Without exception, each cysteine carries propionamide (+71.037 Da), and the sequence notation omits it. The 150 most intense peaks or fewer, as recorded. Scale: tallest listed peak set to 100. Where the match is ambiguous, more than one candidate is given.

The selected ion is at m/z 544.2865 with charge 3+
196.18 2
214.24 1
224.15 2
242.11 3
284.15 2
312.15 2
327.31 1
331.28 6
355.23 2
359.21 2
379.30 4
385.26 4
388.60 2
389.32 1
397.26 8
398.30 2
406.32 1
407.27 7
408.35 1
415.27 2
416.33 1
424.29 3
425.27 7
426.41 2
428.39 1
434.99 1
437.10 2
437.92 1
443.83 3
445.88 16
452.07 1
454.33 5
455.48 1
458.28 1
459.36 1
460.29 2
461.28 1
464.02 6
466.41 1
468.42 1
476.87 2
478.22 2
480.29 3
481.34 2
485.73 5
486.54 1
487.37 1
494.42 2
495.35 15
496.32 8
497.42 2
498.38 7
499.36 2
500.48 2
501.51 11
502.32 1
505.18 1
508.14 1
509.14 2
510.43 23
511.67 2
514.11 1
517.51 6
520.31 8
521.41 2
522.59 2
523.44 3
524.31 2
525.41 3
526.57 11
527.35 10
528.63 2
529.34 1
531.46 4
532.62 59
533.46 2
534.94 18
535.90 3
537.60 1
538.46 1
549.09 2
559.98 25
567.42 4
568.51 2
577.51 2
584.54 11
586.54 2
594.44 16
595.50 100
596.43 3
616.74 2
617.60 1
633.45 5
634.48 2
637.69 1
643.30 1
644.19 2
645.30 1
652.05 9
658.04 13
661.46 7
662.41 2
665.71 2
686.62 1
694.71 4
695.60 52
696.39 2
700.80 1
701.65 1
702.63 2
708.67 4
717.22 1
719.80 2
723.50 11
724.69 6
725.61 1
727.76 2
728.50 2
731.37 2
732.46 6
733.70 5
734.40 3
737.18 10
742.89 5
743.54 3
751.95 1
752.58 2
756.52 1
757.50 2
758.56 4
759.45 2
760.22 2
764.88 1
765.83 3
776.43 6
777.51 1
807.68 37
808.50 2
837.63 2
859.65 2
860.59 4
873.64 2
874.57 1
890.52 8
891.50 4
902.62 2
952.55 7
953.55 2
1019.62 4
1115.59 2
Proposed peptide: QLSIAVENDYLTHK - 0.99
Calculated mass: 1629.8362 Da | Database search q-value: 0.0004 | Order not shown by the fragments: Q1-L2, T12-K14
Interpreted peaks: 224.15 -> b2-H2O, 242.11 -> b2, 385.26 -> y3, 424.29 -> b4-H2O, 425.27 -> b4-NH3, 426.41 -> b4-NH3 13C, 445.88 -> y7^2, 480.29 -> y4-H2O, 495.35 -> b5-H2O, 498.38 -> y4, 499.36 -> y4 13C, 501.51 -> y8-H2O^2 or y13^3, 510.43 -> y8^2, 559.98 -> y9^2, 594.44 -> b6-H2O, 595.50 -> y10^2, 652.05 -> y11^2, 661.46 -> y5, 662.41 -> y5 13C, 695.60 -> y12^2, 723.50 -> b7-H2O, 724.69 -> b7-H2O 13C, 776.43 -> y6, 777.51 -> y6 13C, 890.52 -> y7, 891.50 -> y7 13C, 1019.62 -> y8

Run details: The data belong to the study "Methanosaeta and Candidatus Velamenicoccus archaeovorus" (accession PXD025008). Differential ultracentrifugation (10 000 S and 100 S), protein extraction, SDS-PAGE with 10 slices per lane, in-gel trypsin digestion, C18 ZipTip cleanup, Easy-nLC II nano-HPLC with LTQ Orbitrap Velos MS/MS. The sample: run type: fraction series; organism: Methanosaeta and Candidatus Velamenicoccus archaeovorus (enrichment culture); material: cells; medium: methanogenic medium with limonene as carbon source; extract: 10 000 S pellet (10kS cells); fraction: gel slice 02. Digestion protease: trypsin. Mass spectrometer: LTQ Orbitrap Velos. Fragmentation method: CID. Fragment tolerance: 0.5 m/z.